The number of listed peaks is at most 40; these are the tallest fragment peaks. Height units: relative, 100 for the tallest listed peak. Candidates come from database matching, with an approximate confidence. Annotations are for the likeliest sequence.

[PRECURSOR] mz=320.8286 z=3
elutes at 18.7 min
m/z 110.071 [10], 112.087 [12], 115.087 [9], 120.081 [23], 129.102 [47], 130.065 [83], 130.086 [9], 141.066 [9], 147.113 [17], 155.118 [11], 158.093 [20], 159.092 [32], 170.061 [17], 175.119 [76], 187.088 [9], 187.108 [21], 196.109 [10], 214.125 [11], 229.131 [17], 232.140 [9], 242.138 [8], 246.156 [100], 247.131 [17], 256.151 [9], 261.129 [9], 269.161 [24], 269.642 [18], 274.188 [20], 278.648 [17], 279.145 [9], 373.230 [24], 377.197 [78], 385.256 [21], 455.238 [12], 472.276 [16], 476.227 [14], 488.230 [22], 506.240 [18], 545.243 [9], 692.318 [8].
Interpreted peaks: y1 at 175.12, y2 at 246.16, y3 at 377.20, y4 at 506.24, y5 at 692.32, b2 at 141.07, b3 at 269.16, b4 at 455.24, y1-NH3 at 158.09, y2-NH3 at 229.13, y4-H2O at 488.23, imm. R-NH3 at 112.09, imm. W at 159.09
Likeliest peptide: GT(-h2o)KWEMAR (probable, 85%) or other (outside chance, 15%)
Molecular formula: C42H65N13O11S | Calculated mass: 959.4647 Da | Precursor mass error: -0.8 ppm | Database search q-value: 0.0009 | Residues whose order the peaks leave open: G1-T2

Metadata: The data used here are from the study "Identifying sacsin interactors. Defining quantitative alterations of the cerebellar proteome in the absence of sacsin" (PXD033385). Species in the dataset: Homo sapiens and Mus musculus. Sample conditions: strain: C57BL/6; material: cerebellum; genotype: Sacs knockout; extract: whole tissue lysate (8 M urea); method: Orbitrap Exploris 480. The proteins underwent trypsin digestion. Fragmentation was carried out by HCD.